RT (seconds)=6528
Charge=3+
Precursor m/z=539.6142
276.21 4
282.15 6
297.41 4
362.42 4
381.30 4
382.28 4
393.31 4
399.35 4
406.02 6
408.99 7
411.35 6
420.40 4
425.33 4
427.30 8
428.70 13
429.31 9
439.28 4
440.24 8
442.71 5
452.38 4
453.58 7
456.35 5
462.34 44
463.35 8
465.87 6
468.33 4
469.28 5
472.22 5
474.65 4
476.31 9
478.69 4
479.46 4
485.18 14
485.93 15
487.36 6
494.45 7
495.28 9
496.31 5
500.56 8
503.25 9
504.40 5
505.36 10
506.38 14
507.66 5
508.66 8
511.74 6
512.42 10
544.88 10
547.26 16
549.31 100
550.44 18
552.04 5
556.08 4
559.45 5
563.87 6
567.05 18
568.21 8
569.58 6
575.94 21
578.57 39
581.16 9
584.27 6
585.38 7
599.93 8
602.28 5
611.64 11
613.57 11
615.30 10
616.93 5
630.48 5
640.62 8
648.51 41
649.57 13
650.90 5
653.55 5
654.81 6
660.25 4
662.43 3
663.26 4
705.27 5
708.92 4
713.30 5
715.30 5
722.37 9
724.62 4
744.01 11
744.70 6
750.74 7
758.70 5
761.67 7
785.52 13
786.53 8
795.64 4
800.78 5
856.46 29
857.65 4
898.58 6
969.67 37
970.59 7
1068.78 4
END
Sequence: VADVAEAEALVSWTR
Posterior probability: 99%
Chemical formula: C71H113N19O24
Matched intensity: 43%
Source protein: 3-hydroxy-3-methylglutaryl-coenzyme A reductase (hmgA, Q59468)
Position in protein: 136-150
Protein's organism: Haloferax volcanii
Measured neutral mass: 1615.821 Da
Matched peaks: y2 = 276.21 | b9^2 = 428.70 | b5 = 456.35 | y3 = 462.34 | y3 M+1 = 463.35 | b10-H2O^2 = 476.31 | y4 = 549.31 | y4 M+1 = 550.44 | b12^2 = 578.57 | b6 = 585.38 | y5 = 648.51 | y5 M+1 = 649.57 | y6 = 761.67 | b8 = 785.52 | b8 M+1 = 786.53 | b9 = 856.46 | b9 M+1 = 857.65 | b10 = 969.67 | b10 M+1 = 970.59 | b11 = 1068.78

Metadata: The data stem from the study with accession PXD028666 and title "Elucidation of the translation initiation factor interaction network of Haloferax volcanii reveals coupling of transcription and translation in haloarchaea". Sample from Haloferax volcanii. Experimental condition: material: cytoplasmic extract, nickel affinity eluate; extract: His6-tag co-affinity isolation, tryptic digest. The protease used was trypsin. The instrument in this experiment was LTQ Orbitrap Velos; ions were fragmented by CID. Expect fragment mass errors of up to 0.5 m/z.